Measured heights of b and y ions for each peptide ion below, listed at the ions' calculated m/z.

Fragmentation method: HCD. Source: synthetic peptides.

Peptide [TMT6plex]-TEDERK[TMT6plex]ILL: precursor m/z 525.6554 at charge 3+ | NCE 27
[436.318:20] y5++;
[460.260:10] b2;
[500.839:1000] y6++;
[558.353:20] y7++;
[575.287:440] b3

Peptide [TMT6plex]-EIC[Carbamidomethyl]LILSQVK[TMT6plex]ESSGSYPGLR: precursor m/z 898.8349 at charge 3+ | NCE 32
[175.119:900] y1;
[345.224:80] y3;
[359.213:1000] b1;
[442.277:680] y4;
[472.297:520] b2;
[605.341:80] y5;
[632.328:320] b3;
[705.383:360] y11++;
[745.412:700] b4;
[749.394:220] y7;
[754.917:340] y12++;
[818.946:220] y13++;
[822.002:500] b10++;
[836.426:220] y8;
[858.496:900] b5;
[862.462:480] y14++;
[886.523:660] b11++;
[919.004:540] y15++;
[923.458:500] y9;
[930.039:200] b12++;
[971.580:240] b6;
[973.555:240] b13++;
[975.547:200] y16++;
[1032.089:220] y17++;
[1045.582:240] b15++;
[1112.104:460] y18++;
[1127.114:460] b16++;
[1168.646:440] y19++;
[1186.670:120] b8;
[1260.693:340] b19++;
[1409.759:120] y11

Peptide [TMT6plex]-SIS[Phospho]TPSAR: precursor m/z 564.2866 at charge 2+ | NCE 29
[175.119:510] y1;
[246.156:70] y2;
[317.202:140] b1;
[333.188:40] y3;
[430.241:520] y4;
[430.286:60] b2;
[531.289:1000] y5;
[597.285:50] b3;
[698.332:40] b4;
[953.454:70] b7

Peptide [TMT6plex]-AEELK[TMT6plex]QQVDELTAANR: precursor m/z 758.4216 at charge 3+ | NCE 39
[175.119:1000] y1;
[289.162:140] y2;
[301.207:400] b1;
[360.199:190] y3;
[430.250:480] b2;
[431.236:270] y4;
[515.321:630] b5++;
[532.284:280] y5;
[559.292:580] b3;
[579.350:450] b6++;
[643.379:710] b7++;
[645.368:350] y6;
[672.377:240] b4;
[692.914:270] b8++;
[750.427:880] b9++;
[774.410:750] y7;
[801.444:200] y12++;
[814.948:580] b10++;
[857.986:150] y13++;
[871.490:230] b11++;
[889.437:250] y8;
[922.014:120] b12++;
[922.507:160] y14++;
[957.533:60] b13++;
[987.029:100] y15++;
[988.506:170] y9;
[993.051:40] b14++;
[1029.635:30] b5;
[1050.073:240] b15++;
[1116.564:110] y10;
[1157.693:10] b6;
[1244.623:100] y11

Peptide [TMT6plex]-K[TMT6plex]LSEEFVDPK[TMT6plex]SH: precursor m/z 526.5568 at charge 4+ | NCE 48
[156.077:1000] y1;
[243.109:240] y2;
[294.218:110] b1++;
[300.687:40] y3++;
[349.213:100] y4++;
[350.760:120] b2++;
[394.276:210] b3++;
[458.797:520] b4++;
[523.318:730] b5++;
[587.428:90] b1;
[596.853:120] b6++;
[600.367:60] y3;
[697.419:110] y4;
[700.512:20] b2;
[703.900:30] b8++;
[787.544:20] b3;
[812.446:20] y5;
[916.587:50] b4;
[1045.629:60] b5

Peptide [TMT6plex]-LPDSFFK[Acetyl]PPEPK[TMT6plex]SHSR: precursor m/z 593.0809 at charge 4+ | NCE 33
[175.119:10] y1;
[343.254:50] b1;
[389.554:10] y8+++;
[421.905:190] y9+++;
[470.780:70] y6++;
[478.607:20] y10+++;
[535.301:20] y7++;
[555.334:40] b3;
[583.828:230] y8++;
[632.354:1000] y9++;
[642.366:70] b4;
[703.391:10] b14+++;
[717.407:90] y10++;
[789.434:90] b5;
[790.941:40] y11++;
[936.503:50] b6;
[940.553:10] y6;
[1106.608:30] b7

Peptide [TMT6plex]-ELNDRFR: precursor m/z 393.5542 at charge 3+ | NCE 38
[161.597:10] y2++;
[175.119:570] y1;
[239.648:600] y3++;
[297.161:60] y4++;
[322.187:570] y2;
[354.183:50] y5++;
[359.213:1000] b1;
[410.725:340] y6++;
[429.238:110] b5++;
[472.297:280] b2;
[478.288:40] y3;
[701.367:140] b4;
[707.358:10] y5

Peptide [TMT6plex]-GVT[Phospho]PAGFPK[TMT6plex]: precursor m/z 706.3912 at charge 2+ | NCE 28
[287.192:50] b1;
[376.276:60] y1;
[386.260:130] b2;
[473.328:410] y2;
[567.274:230] b3;
[620.397:40] y3;
[677.418:140] y4;
[735.364:40] b5;
[748.456:20] y5;
[792.385:20] b6;
[845.508:1000] y6;
[939.454:50] b7

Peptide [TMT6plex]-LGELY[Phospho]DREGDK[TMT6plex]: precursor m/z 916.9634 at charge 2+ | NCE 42
[343.254:400] b1;
[376.276:1000] y1;
[400.276:220] b2;
[417.238:90] y5++;
[491.303:50] y2;
[529.318:470] b3;
[548.324:210] y3;
[642.402:180] b4;
[671.816:30] b9++;
[677.367:160] y4;
[729.329:100] b10++;
[745.840:20] y10++;
[833.468:260] y5;
[885.432:40] b5;
[1000.459:140] b6;
[1457.651:70] b10

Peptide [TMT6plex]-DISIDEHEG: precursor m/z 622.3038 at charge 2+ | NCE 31
[205.082:20] y2;
[342.141:260] y3;
[345.197:70] b1;
[458.281:50] b2;
[471.183:160] y4;
[520.267:770] b7++;
[545.313:100] b3;
[584.788:650] b8++;
[586.210:30] y5;
[658.397:90] b4;
[773.424:770] b5;
[902.467:1000] b6;
[1039.526:20] b7

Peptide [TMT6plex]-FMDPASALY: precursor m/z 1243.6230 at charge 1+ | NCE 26
[377.239:50] b1;
[508.279:70] b2;
[621.324:50] y6;
[623.306:1000] b3;
[720.359:20] b4;
[791.396:110] b5;
[878.428:130] b6;
[949.465:260] b7;
[1062.549:360] b8